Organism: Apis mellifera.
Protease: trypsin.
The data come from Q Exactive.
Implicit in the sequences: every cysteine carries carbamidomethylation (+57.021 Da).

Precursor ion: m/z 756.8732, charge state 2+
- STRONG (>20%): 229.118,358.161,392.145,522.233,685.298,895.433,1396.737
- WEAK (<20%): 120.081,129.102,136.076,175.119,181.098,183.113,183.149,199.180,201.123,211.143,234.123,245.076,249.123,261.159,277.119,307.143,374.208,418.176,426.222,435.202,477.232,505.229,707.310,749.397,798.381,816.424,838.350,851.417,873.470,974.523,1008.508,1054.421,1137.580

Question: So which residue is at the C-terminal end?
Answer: K (lysine).

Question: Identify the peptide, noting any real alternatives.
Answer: LDEFLPIYSQCK (high)

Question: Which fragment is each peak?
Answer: 307.143 y2; 435.202 y3; 522.233 y4; 685.298 y5; 798.381 y6; 895.433 y7; 1008.508 y8; 229.118 b2; 358.161 b3; 505.229 b4; 129.102 y1-H2O; 418.176 y3-NH3; 1137.580 y9-H2O; 201.123 a2; 477.232 a4; 183.149 internal LP-CO; 211.143 internal LP; 245.076 internal DE; 249.123 internal EF-CO; 261.159 internal FL; 277.119 internal EF; 374.208 internal PIY; 392.145 internal DEF; 120.081 immonium F; 136.076 immonium Y

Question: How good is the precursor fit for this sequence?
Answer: Theoretical m/z = 756.8738, thus error = -0.8 ppm.